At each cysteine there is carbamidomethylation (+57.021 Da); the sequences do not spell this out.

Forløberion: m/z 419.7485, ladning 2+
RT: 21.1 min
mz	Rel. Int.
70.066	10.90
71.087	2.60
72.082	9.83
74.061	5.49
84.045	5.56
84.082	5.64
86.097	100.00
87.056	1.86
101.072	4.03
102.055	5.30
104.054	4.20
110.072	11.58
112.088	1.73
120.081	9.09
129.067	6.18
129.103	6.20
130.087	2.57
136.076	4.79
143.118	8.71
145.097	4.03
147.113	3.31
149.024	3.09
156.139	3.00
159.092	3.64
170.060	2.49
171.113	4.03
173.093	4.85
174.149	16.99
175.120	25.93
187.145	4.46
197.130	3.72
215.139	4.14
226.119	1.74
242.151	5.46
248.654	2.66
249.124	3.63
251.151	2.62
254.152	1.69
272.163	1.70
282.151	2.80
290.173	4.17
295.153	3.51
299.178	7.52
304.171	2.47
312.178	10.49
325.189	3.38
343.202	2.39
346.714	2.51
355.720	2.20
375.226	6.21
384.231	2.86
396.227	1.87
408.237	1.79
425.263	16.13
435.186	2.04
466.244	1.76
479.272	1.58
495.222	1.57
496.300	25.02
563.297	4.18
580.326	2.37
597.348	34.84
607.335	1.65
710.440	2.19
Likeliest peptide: AGLTALHR
ID confidence: 0.99
Close rivals: n/a
Modifications: none | Formula: C36H63N13O10 | Error: +0.4 ppm | Intensity explained: 73% | Protein match: Ketoreductase domain-containing protein (FUG_LOCUS289683, A0A2H3FUH8) | Protein positions: 238-245 | Observed mass: 837.482 Da | Order not shown by the fragments: none
Annotated peaks:
- immonium T, 74.061
- immonium L/I, 86.097
- a2, 101.072
- immonium H, 110.072
- immonium R-NH3, 112.088
- b2, 129.067
- int. GL-CO, 143.118
- int. TA-CO, 145.097
- int. GL, 171.113
- int. TA, 173.093
- y1, 175.120
- int. LT-CO, 187.145
- int. LT-H2O, 197.130
- int. LT, 215.139
- b3, 242.151
- y4 2+, 248.654
- int. LH, 251.151
- int. GLT-H2O, 254.152
- int. GLT, 272.163
- y5-H2O 2+, 290.173
- y2-NH3, 295.153
- y5 2+, 299.178
- y2, 312.178
- b4-H2O, 325.189
- b4, 343.202
- y6-H2O 2+, 346.714
- y6 2+, 355.720
- y7-H2O 2+, 375.226
- y7 2+, 384.231
- b5-H2O, 396.227
- y3-NH3, 408.237
- y3, 425.263
- y4-NH3, 479.272
- y4, 496.300
- y5-NH3, 580.326
- y5, 597.348

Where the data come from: Sample organism: Fusarium graminearum. Experimental condition: extract: stress granule-enriched fraction. Proteins were subjected to digestion with trypsin. Spectrometer: Q Exactive.